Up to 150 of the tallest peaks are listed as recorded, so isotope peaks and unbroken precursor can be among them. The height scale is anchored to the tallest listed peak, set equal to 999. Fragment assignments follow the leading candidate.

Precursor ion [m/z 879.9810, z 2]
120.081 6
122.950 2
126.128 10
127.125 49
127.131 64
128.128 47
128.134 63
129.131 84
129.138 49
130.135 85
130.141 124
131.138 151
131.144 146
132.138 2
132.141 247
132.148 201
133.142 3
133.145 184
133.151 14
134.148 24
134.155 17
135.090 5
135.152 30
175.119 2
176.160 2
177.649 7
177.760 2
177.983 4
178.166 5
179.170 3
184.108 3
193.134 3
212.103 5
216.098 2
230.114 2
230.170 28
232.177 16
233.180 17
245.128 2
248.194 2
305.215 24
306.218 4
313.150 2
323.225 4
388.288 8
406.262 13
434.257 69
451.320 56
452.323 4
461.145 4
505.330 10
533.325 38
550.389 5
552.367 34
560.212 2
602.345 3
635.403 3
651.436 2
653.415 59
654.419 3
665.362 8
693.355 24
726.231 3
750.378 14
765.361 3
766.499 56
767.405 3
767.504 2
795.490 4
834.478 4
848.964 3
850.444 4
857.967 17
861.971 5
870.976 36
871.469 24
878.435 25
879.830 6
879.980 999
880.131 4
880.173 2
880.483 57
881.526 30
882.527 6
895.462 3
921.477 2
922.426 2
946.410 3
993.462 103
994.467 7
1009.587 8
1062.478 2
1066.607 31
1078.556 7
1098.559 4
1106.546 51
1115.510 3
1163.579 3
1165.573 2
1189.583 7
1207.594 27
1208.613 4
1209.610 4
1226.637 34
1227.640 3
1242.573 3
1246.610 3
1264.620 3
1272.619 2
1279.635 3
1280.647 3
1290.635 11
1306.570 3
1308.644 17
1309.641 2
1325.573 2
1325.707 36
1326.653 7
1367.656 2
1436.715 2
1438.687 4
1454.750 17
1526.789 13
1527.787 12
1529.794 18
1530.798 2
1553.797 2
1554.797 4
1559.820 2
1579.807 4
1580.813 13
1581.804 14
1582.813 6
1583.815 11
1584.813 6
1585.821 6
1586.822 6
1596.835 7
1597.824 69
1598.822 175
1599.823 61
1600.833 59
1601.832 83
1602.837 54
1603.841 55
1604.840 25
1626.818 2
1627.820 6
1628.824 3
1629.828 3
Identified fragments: 451.320 y1 +K[+304.2071], 552.367 y2 +T, 653.415 y3 +T, 766.499 y4 +I, 1009.587 y6 +QD, 1066.607 y7 +G, 1226.637 y8 +C[+57.0215], 1325.707 y9 +V, 434.257 b1 +[+304.2071]-E, 533.325 b2 +V, 693.355 b3 +C[+57.0215], 750.378 b4 +G, 993.462 b6 +QD, 1106.546 b7 +I, 1207.594 b8 +T, 1308.644 b9 +T, 635.403 y3-18, 1189.583 b8-18, 1290.635 b9-18, 406.262 a1, 505.330 a2, 665.362 a3, 1078.556 a7, 1280.647 a9, 870.976 prec-18^2+, 879.980 prec^2+, 461.145 internal-C[+57.0215]GQD, 305.215 intact tag, 126.128 tag reporter, 127.125 tag reporter, 127.131 tag reporter, 128.128 tag reporter, 128.134 tag reporter, 129.131 tag reporter, 129.138 tag reporter, 130.135 tag reporter, 130.141 tag reporter, 131.138 tag reporter, 131.144 tag reporter, 132.138 tag reporter, 132.141 tag reporter, 132.148 tag reporter, 133.142 tag reporter, 133.145 tag reporter, 133.151 tag reporter, 134.148 tag reporter, 134.155 tag reporter, 135.152 tag reporter, 306.218 intact tag isotope, 452.323 y1 isotope, 654.419 y3 isotope, 767.504 y4 isotope, 880.483 prec^2+ isotope, 994.467 b6 isotope, 1227.640 y8 isotope, 1309.641 b9 isotope
Leading candidate: [+304.2071]-EVC[+57.0215]GQDITTK[+304.2071]
Est. probability: 99%
Not ruled out: none in contention
Molecular formula: C62[13C]14H129N15[15N]4O25S; Theoretical neutral mass: 1757.9479 Da; Intensity explained: 76%; Backbone bonds with an ion: 8 of 9; From protein: Serine/threonine-protein phosphatase 2A 65 kDa regulatory subunit A alpha isoform (Ppp2r1a, Q76MZ3)

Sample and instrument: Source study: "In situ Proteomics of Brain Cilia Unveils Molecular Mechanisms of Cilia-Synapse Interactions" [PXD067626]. The origin of the sample is Mus musculus. The protein sample was treated with trypsin for digestion. Fragmentation was carried out by HCD.